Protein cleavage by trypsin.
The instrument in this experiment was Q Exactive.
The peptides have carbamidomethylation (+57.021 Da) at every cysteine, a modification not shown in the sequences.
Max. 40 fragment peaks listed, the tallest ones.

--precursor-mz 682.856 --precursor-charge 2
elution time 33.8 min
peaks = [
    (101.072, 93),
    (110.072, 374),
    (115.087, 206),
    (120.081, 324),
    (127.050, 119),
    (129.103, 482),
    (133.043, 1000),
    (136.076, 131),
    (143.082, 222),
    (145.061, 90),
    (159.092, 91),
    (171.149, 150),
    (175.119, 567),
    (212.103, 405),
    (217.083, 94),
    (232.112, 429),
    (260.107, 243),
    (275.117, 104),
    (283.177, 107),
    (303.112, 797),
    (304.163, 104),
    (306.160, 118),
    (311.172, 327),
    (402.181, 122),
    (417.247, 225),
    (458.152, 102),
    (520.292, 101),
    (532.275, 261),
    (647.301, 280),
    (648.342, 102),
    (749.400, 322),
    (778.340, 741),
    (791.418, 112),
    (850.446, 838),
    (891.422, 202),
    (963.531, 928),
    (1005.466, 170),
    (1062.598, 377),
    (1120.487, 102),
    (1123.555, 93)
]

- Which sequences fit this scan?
  AACVLTTQTLMR, confident

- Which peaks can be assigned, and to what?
  imm(Q) = 101.072, a2 = 115.087, imm(C(cam)) = 133.043, b2 = 143.082, y1 = 175.119, internal-CV-CO = 232.112, internal-CV = 260.107, a3 = 275.117, b3 = 303.112, y2 = 306.160, b4 = 402.181, y4 = 520.292, y6 = 749.400, y7 = 850.446, y8 = 963.531, y9 = 1062.598

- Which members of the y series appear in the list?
  y1, y2, y4, y6, y7, y8 and y9.

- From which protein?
  Disco-interacting protein 2 homolog B (Dip2b, Q3UH60), residues 1098 to 1109.